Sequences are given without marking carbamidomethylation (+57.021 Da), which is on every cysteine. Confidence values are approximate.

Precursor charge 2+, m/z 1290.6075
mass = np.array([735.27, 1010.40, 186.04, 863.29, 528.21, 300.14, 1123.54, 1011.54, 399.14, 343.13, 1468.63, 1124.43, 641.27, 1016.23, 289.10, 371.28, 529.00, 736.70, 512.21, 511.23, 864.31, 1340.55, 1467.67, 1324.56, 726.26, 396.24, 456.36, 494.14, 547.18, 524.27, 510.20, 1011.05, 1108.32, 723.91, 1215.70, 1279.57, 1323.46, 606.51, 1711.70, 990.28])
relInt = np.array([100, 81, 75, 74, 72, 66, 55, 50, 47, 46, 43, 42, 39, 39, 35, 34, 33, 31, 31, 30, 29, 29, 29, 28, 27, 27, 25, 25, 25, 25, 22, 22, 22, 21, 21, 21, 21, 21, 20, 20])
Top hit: NANVEILDEDGSTVLFQSTEENR 99%
Modifications: none | Mass error: +0.7 ppm | Intensity explained: 59% | Bonds covered: 14 of 22 | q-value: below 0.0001 | Observed mass: 2579.200 Da | Order not fixed by the main ion series: N1-A2, L7-D8, E9-D10, G11-S12, T13-V14, S18-T19, N22-R23
Labelled peaks: 289.10 (y2 +NR); 547.18 (y4 +EE); 735.27 (y6 +ST); 863.29 (y7 +Q); 1010.40 (y8 +F); 1123.54 (y9 +L); 1323.46 (y11 +TV); 1467.67 (y13 +GS); 1711.70 (y15 +ED); 186.04 (b2 +NA); 300.14 (b3 +N); 399.14 (b4 +V); 528.21 (b5 +E); 641.27 (b6 +I); 510.20 (b5-H2O); 511.23 (b5-NH3); 1340.55 (b13-H2O); 864.31 (y7 isotope); 1124.43 (y9 isotope)

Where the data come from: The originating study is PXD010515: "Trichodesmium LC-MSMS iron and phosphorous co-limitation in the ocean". The sample was sourced from Trichodesmium erythraeum IMS101. Conditions of this sample: strain: IMS101. Protease used: trypsin. Tandem mass spectra were obtained on Orbitrap Fusion. MS2 resolution: low (0.5 m/z tolerance).